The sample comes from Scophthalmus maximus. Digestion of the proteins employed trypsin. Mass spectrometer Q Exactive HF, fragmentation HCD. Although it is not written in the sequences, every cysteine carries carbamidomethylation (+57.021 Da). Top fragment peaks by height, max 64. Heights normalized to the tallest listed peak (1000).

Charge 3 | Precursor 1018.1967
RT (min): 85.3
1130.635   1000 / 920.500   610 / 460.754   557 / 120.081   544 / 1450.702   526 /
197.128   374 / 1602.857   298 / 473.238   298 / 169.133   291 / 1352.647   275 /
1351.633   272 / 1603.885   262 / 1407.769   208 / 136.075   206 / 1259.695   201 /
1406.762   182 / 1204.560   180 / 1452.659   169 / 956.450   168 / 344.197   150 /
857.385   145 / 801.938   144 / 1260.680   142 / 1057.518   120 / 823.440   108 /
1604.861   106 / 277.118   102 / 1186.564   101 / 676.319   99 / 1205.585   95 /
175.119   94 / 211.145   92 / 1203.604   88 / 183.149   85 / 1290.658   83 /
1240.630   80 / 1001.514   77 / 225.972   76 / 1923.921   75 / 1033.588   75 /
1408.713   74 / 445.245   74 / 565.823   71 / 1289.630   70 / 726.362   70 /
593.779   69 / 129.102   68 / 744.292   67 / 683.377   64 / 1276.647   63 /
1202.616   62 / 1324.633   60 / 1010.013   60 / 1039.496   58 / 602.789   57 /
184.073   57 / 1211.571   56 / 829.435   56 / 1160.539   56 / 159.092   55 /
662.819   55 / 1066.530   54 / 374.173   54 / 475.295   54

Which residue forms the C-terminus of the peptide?
Arginine, symbol R.

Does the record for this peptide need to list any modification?
None.

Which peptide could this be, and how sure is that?
YAQDEHLVTFFVPVFEPLPPQYFIR
How sure: 0.99
Competing matches: nothing close

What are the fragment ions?
| m/z | ion |
|---|---|
| 120.08 | immonium F |
| 136.08 | immonium Y |
| 169.13 | int VP-CO |
| 175.12 | y1 |
| 183.15 | int PL-CO |
| 197.13 | int VP |
| 211.15 | int PL |
| 277.12 | int FE |
| 344.20 | int FVP |
| 374.17 | int FEP |
| 460.75 | y7^2 |
| 473.24 | int PVFE |
| 565.82 | y9^2 |
| 593.78 | b10-H2O^2 |
| 602.79 | b10^2 |
| 676.32 | b11^2 |
| 683.38 | int PVFEPL |
| 744.29 | b6 |
| 801.94 | y13^2 |
| 823.44 | y6 |
| 857.39 | b7 |
| 920.50 | y7 |
| 956.45 | b8 |
| 1033.59 | y8 |
| 1039.50 | b9-H2O |
| 1130.64 | y9 |
| 1186.56 | b10-H2O |
| 1204.56 | b10 |
| 1351.63 | b11 |
| 1352.65 | b11+i |
| 1406.76 | y11 |
| 1407.77 | y11+i |
| 1450.70 | b12 |
| 1602.86 | y13 |